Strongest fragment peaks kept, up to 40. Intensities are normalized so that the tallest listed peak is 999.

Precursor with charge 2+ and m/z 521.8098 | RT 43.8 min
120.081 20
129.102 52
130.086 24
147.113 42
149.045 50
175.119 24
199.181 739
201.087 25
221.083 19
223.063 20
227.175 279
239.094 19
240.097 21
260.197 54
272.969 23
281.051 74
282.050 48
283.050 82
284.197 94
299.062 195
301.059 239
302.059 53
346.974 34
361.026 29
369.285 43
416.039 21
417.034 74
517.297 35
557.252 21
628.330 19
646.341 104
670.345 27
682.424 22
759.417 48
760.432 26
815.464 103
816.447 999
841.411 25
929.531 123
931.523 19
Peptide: ILGLEQ[+0.9840]QLK
P(correct): 50%
Other possibilities: ILGLEQQ[+0.9840]LK (45%)
Localization is not certain.
Protein: Cingulin (CGN, Q9P2M7); Position in protein: 739-747; Precursor neutral mass: 1041.605 Da
Ions assigned (first sequence): 129.102: y1-H2O, 130.086: y1-NH3, 147.113: y1, 199.181: a2, 227.175: b2, 260.197: y2, 284.197: b3, 517.297: y4, 628.330: y5-H2O, 646.341: y5, 759.417: y6, 816.447: y7, 929.531: y8

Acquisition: Sample source (organism): Homo sapiens. The digesting enzyme was trypsin. These are HCD spectra.